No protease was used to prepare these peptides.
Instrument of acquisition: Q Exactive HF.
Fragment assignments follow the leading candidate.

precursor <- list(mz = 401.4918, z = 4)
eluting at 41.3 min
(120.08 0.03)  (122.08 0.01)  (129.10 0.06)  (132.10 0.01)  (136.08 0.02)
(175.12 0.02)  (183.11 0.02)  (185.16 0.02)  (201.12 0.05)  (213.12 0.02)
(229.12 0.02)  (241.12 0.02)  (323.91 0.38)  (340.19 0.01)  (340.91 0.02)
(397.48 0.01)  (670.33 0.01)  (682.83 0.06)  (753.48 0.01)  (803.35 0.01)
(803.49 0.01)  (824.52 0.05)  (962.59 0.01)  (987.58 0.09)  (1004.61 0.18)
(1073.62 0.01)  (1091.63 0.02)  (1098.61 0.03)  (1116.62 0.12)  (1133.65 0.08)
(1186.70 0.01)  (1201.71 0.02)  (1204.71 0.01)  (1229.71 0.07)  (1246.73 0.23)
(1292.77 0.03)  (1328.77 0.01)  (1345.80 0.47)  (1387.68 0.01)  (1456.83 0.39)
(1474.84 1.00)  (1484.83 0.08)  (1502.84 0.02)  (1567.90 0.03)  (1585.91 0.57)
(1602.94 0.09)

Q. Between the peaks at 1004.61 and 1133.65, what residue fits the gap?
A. Gap: 129.04 | Match: glutamate (E) | Residue mass: 129.04

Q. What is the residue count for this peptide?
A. Length: 13 residues.

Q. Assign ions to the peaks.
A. [(175.12, "y1 +R"), (1004.61, "y8"), (1133.65, "y9 +E"), (1246.73, "y10 +I"), (1345.80, "y11 +V"), (1474.84, "y12 +E"), (753.48, "y6-NH3"), (824.52, "y7-NH3"), (987.58, "y8-NH3"), (1116.62, "y9-NH3"), (1229.71, "y10-NH3"), (1328.77, "y11-NH3"), (1456.83, "y12-H2O"), (241.12, "b2-NH3"), (340.19, "b3-NH3"), (1602.94, "p"), (201.12, "int EV-CO"), (229.12, "int EV"), (136.08, "Y immonium")]

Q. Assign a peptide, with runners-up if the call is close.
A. KEVIEYARLRGIR [confident]

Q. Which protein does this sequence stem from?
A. Beta-hexosaminidase subunit alpha (HEXA, P06865, Homo sapiens), residues 240 to 252.

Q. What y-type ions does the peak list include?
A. y1, y8, y9, y10, y11 and y12.